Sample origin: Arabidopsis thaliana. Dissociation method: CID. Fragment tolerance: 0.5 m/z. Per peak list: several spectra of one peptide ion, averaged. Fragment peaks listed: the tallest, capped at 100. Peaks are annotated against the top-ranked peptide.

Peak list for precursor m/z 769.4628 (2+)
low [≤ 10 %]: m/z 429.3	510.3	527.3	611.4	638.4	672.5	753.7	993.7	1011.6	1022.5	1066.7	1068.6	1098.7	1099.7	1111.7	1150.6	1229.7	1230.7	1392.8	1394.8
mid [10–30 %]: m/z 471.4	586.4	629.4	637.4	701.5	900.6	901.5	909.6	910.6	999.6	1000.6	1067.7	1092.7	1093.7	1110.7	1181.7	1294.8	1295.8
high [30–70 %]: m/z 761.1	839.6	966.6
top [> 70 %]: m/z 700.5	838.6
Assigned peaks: 527.3 = y5, 838.6 = y8 +PIT, 909.6 = y9 +A, 966.6 = y10 +G, 1067.7 = y11 +T, 1181.7 = y12 +N, 1294.8 = y13 +L, 471.4 = b3 +[iTRAQ4plex]-VLN, 629.4 = b5 +TG, 700.5 = b6 +A, 910.6 = b8 +PI, 1011.6 = b9 +T, 1110.7 = b10 +V, 510.3 = y5-NH3, 993.7 = b9-H2O, 1092.7 = b10-H2O, 672.5 = a6, 701.5 = b6 13C, 839.6 = y8 13C, 1068.6 = y11 13C, 1111.7 = b10 13C, 1295.8 = y13 13C
Assignment: [iTRAQ4plex]-VLNTGAPITVPVGR (99%)
PTMs: an iTRAQ 4-plex tag on the N-terminus | Calculated mass: 1536.9110 Da | Order not fixed by the main ion series: P7-I8, P11-R14